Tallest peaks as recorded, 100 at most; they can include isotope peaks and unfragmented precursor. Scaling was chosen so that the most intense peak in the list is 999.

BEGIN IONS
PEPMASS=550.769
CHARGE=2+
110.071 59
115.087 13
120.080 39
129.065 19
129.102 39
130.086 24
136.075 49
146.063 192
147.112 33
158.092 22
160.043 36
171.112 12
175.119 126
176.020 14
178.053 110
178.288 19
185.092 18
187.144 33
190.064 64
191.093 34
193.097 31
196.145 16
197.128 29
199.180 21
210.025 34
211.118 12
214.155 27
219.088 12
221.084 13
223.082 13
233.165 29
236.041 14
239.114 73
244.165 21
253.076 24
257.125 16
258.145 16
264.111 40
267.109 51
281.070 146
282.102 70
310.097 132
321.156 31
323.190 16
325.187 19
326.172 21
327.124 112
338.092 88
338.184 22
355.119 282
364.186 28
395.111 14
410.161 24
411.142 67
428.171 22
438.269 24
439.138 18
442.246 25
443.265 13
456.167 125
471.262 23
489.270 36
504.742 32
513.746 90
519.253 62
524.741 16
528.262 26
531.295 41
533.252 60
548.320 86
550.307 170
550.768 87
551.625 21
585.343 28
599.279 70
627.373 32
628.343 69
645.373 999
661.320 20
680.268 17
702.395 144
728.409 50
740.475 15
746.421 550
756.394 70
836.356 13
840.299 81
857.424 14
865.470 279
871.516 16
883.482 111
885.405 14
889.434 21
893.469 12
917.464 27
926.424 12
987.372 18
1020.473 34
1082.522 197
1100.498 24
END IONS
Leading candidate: (+57.02)-C(+57.02)HTPPLYR (strong)
Modified residues: carbamidomethylation on the N-terminus and carbamidomethylation on C1
Explained intensity: 52%
Cleavages seen: 6 of 7
Measured neutral mass: 1099.523 Da
Peak identities:
y5: 645.373
y6: 746.421
b2: 355.119
y7-H2O: 865.470
y1: 175.119
b3: 456.167
a2: 327.124
y7: 883.482
p²⁺: 550.768
y4: 548.320
int(HT): 239.114
y5-NH3: 628.343
a1: 190.064
Imm-H: 110.071
y6-H2O: 728.409
Imm-Y: 136.075
y4-NH3: 531.295
y2-NH3: 321.156
y7²⁺: 442.246
int(PPLY): 471.262
a3: 428.171
y2: 338.184
y1-NH3: 158.092
y5²⁺: 323.190
int(HT-CO): 211.118
b7: 926.424

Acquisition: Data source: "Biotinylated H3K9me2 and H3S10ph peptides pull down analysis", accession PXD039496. The biological material was derived from Mus musculus. Mouse spermatogonial stem cells were differentiated in vitro for 48 h by co-culture with testicular somatic cells, and lysates were used for pull-down with biotinylated histone H3 peptides. Unmodified H3, H3K9me2 and H3S10ph peptide baits (three replicates each) were compared to identify modification-specific binding proteins. Sample conditions: strain: EGFP-SSC cell line; material: spermatogonial stem cell lysate; treatment: H3K9me2 peptide bait; time: 48 h differentiation co-culture; extract: biotin-streptavidin peptide pull-down, on-bead digest. enzyme=trypsin. The instrument in this experiment was Orbitrap Fusion Lumos. The peak lists were processed by MaxQuant, which moves fragments of known charge to their 1+ m/z.